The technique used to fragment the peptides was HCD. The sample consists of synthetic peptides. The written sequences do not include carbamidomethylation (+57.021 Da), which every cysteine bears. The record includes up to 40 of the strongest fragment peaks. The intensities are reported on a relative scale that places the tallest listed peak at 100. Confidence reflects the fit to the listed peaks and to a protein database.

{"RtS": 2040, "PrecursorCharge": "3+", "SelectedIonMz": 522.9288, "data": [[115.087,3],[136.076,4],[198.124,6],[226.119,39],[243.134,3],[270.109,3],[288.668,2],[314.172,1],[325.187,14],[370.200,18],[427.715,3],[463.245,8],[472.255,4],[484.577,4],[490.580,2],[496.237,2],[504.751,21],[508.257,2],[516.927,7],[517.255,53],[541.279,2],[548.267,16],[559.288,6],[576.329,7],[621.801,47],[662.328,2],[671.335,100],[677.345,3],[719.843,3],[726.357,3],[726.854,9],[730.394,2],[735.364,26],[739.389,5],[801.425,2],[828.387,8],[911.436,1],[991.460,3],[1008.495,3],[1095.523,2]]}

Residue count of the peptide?
Length: 13 residues.

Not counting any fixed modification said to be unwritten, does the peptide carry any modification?
Negative.

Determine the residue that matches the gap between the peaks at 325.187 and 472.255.
Gap of 147.068 observed, consistent with residue mass 147.068 for phenylalanine (F).

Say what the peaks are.
ion	m/z
y3	463.245
y4	576.329
y4++	288.668
y5	739.389
y5++	370.200
y6++	427.715
y7	911.436
y8	1008.495
y8++	504.751
y9	1095.523
y9++	548.267
y10++	621.801
y11++	671.335
y12++	735.364
y12+++	490.580
b2	226.119
b3	325.187
b4	472.255
b5	559.288
b8	828.387
b9	991.460
y8-NH3++	496.237
y11-H2O++	662.328
y12-H2O++	726.357
y12-NH3++	726.854
b5-H2O	541.279
a2	198.124
parent-H2O+++	516.927
parent-NH3+++	517.255
internal PGD	270.109
Y immonium	136.076

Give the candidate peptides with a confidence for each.
1) PQVFSPGDYICRK: 99%